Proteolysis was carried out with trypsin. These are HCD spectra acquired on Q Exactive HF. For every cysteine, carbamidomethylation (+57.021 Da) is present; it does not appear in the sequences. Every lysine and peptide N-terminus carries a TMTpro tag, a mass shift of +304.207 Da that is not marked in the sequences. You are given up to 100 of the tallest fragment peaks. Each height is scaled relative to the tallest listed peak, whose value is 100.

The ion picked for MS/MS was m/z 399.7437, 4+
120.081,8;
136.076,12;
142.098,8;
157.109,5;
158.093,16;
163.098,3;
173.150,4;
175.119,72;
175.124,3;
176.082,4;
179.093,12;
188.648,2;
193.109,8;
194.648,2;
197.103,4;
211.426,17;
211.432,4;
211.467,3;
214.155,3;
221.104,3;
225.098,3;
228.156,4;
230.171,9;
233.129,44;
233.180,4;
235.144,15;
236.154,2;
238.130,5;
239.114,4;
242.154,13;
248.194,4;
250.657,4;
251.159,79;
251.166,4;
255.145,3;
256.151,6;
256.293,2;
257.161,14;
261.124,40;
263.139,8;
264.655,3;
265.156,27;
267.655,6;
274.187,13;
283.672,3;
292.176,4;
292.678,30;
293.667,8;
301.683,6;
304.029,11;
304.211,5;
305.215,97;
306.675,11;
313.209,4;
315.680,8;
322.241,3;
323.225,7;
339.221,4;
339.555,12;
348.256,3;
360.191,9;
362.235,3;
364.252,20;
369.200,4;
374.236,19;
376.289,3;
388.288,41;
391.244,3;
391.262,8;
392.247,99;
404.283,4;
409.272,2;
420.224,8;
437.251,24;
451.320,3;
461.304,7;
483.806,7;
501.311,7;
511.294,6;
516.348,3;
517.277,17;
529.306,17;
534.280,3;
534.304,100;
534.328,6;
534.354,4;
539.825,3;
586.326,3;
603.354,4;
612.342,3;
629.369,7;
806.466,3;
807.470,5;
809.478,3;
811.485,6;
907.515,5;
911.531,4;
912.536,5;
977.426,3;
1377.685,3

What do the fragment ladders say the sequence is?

The uncharged mass of the precursor at m/z 399.7437 (4+) is 1594.946 Da.

Start at 19.018 (water plus a proton) and follow the y series from the C-terminus:
y1 175.119: +156.101 = R
y2 274.187: +99.068 = V
y3 437.251: +163.064 = Y
y4 534.304: +97.053 = P
Delta (MH+ - last y): 1061.65 = an unread stretch

In the b series, reading runs from the N-terminus and begins at a proton (1.007):
b1 392.247: +391.240 = S with the terminal +304.21
b2 529.306: +137.059 = H

Given the precursor mass, the b ion at 529.306 and the y ion at 534.304 break bonds that are 533.35 apart: possibly K(+304.21) + T (order not shown)

From these steps alone: SH[533.35]PYVR.

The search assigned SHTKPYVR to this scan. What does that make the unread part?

533.35 Da is TK[TMTpro], whose residues add up to 533.350.
Its calculated mass is 1594.944 Da, and the precursor gives 1594.946.

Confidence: 0.99
Peak identities:
175.119 → y1
274.187 → y2
437.251 → y3
534.304 → y4
267.655 → y4²⁺
483.806 → y5²⁺
534.328 → y6²⁺
392.247 → b1
529.306 → b2
265.156 → b2²⁺
315.680 → b3²⁺
157.109 → y1-H2O
158.093 → y1-NH3
257.161 → y2-NH3
420.224 → y3-NH3
517.277 → y4-NH3
511.294 → b2-H2O
256.151 → b2-H2O²⁺
612.342 → b3-H2O
306.675 → b3-H2O²⁺
364.252 → a1
501.311 → a2
221.104 → HT-H2O internal
233.129 → PY-CO internal
235.144 → YV-CO internal
239.114 → HT internal
261.124 → PY internal
263.139 → YV internal
360.191 → PYV internal
516.348 → TK-H2O internal
534.354 → TK internal
136.076 → imm. Y
305.215 → cleaved tag